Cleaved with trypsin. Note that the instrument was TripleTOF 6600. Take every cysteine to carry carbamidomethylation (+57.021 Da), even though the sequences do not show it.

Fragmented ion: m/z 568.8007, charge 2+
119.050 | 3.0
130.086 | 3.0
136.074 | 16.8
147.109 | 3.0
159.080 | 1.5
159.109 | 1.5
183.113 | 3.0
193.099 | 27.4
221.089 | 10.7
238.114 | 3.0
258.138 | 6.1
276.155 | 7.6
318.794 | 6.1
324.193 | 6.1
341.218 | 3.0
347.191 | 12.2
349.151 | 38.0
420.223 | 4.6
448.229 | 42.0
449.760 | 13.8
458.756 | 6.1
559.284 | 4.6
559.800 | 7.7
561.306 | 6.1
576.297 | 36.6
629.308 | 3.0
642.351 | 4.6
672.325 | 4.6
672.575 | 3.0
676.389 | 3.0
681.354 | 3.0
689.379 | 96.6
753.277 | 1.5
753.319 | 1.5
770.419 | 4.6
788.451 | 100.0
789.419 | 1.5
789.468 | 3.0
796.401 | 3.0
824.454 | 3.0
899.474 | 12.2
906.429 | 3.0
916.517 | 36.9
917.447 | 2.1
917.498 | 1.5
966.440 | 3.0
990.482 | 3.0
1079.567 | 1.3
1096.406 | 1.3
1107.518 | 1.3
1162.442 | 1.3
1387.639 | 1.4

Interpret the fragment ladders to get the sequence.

Precursor m/z = 568.8007, charge = 2+, neutral mass = 1135.587 Da.

y ions read from the C-terminal end; the starting point is water plus a proton (19.018):
y2 276.155: +257.137 = a gap, perhaps E + K, or R + T
y3 347.191: +71.036 = A
y5 576.297: +229.106 = a gap, perhaps Q + T
y6 689.379: +113.082 = L/I
y7 788.451: +99.072 = V
y8 916.517: +128.066 = Q
y9 1079.567: +163.050 = Y
The last y ion falls 57.03 short of MH+, which corresponds to G

b-ion ladder, read starting at the N-terminus, from a single proton (1.007):
b2 221.089: +220.082 = a gap, perhaps G + Y
b3 349.151: +128.062 = Q
b5 561.306: +212.155 = a gap, perhaps L/I + V
b(n) 990.482: +429.176 = residues not identified by this step
Interval from the last b ion to the full peptide (MH+ less H2O): 128.10 = K

The complement of y 276.155 lies 129.04 from b 990.482: E

What the steps support is GYQVL[229.106]AEK; they leave the rest open. Leu and Ile weigh the same, so both are written L.

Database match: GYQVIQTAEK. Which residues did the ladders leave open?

229.106 Da is QT, whose residues add up to 229.106.
Peptide mass: 1135.587 Da (calculated).

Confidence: 99%
Marked peaks:
  130.086 y1-NH3
  136.074 Y immonium
  193.099 a2
  221.089 b2
  276.155 y2
  341.218 internal-QVI
  347.191 y3
  349.151 b3
  458.756 y8(2+)
  559.800 prec-H2O(2+)
  561.306 b5
  576.297 y5
  672.325 b6-NH3
  689.379 y6
  788.451 y7
  899.474 y8-NH3
  916.517 y8
  990.482 b9
  1079.567 y9